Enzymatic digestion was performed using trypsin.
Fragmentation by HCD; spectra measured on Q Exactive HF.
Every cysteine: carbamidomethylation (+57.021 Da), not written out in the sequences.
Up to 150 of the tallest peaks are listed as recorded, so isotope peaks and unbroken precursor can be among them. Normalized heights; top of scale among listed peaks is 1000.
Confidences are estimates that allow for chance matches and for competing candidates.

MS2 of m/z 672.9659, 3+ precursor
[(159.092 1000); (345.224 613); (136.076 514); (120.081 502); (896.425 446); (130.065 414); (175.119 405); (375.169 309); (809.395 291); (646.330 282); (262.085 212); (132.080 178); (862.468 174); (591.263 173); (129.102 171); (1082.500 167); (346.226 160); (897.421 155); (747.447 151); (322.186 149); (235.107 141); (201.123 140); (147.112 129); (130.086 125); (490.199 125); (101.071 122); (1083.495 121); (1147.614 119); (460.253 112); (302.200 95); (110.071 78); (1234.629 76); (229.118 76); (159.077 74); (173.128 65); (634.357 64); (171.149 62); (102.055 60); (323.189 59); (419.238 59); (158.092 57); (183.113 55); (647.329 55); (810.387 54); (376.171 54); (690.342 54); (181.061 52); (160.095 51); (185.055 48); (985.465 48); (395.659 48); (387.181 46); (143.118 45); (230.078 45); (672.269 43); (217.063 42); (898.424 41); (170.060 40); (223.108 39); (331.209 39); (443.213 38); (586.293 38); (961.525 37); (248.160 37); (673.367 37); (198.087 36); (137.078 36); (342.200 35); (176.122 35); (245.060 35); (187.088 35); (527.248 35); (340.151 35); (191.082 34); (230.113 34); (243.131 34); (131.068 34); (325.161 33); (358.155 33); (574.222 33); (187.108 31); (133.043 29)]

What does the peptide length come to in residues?
Residue count: 16.

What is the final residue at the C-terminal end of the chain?
Arginine, symbol R.

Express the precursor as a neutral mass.
Neutral mass = 3 × (m/z − 1.00728) = 2015.876 Da.

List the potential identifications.
M[+15.9949]NIDTDTQWSYWDGLR (confidence 0.99)

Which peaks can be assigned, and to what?
175.12 -> y1, 345.22 -> y3, 460.25 -> y4, 646.33 -> y5, 809.40 -> y6, 896.43 -> y7, 1082.50 -> y8, 262.09 -> b2, 375.17 -> b3, 490.20 -> b4, 158.09 -> y1-NH3, 198.09 -> b2-CH4SO, 245.06 -> b2-NH3, 527.25 -> b5-CH4SO, 574.22 -> b5-NH3, 201.12 -> int ID-CO, 229.12 -> int ID, 230.11 -> int TQ, 101.07 -> immonium Q, 136.08 -> immonium Y, 159.09 -> immonium W, 137.08 -> immonium Y isotope, 160.10 -> immonium W isotope, 176.12 -> y1 isotope, 346.23 -> y3 isotope, 376.17 -> b3 isotope, 647.33 -> y5 isotope, 897.42 -> y7 isotope, 898.42 -> y7 2nd isotope, 1083.50 -> y8 isotope

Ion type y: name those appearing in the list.
y1, y3, y4, y5, y6, y7 and y8.

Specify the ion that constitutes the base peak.
m/z: 159.092 | Ion: immonium W | Description: the immonium ion of tryptophan

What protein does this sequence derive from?
fructose-bisphosphate aldolase (Fba3, B7G4R3), residues 284 to 299.